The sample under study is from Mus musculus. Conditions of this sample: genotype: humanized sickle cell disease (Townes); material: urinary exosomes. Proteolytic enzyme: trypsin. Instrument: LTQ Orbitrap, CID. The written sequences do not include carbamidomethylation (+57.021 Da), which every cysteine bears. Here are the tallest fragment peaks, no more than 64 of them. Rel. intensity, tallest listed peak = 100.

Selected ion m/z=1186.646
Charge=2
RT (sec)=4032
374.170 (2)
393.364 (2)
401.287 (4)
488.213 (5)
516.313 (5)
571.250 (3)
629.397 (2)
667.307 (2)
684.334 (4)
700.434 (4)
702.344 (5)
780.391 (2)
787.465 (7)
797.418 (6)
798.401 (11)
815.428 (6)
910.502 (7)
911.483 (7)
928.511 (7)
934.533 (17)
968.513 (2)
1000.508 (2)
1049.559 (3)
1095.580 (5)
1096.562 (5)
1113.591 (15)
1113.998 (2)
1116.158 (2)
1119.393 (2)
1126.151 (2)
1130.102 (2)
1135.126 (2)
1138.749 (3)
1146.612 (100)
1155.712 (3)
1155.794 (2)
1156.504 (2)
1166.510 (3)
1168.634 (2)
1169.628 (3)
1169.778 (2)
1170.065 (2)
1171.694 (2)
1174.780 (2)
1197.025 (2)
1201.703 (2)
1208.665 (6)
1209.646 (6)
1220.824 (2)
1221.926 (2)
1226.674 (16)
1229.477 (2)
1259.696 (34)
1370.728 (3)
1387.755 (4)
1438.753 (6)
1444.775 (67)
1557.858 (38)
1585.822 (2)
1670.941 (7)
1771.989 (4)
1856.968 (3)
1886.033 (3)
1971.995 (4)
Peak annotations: 374.17 -> int PEF | 401.29 -> y3 | 488.21 -> int PEFN | 516.31 -> y4 | 629.40 -> y5 | 684.33 -> b6-H2O | 700.43 -> y6 | 702.34 -> b6 | 787.47 -> y7 | 797.42 -> b7-H2O | 798.40 -> b7-NH3 | 815.43 -> b7 | 910.50 -> b8-H2O | 911.48 -> b8-NH3 | 928.51 -> b8 | 934.53 -> y8 | 968.51 -> b9-NH3 | 1049.56 -> y9 | 1095.58 -> b10-H2O | 1096.56 -> b10-NH3 | 1113.59 -> b10 | 1130.10 -> y20^2 | 1146.61 -> y10 | 1208.67 -> b11-H2O | 1209.65 -> b11-NH3 | 1226.67 -> b11 | 1259.70 -> y11 | 1370.73 -> y12-NH3 | 1387.76 -> y12 | 1438.75 -> b13 | 1444.78 -> y13 | 1557.86 -> y14 | 1585.82 -> b14 | 1670.94 -> y15 | 1771.99 -> y16 | 1856.97 -> b17 | 1886.03 -> y17 | 1972.00 -> b18
Call: IPEFNTIIGQLPDFSAIDLIR
Reliability: high, 99%
Calculated mass: 2371.2787 Da; Species: Mus musculus; Order not shown by the fragments: P2-F4, L19-R21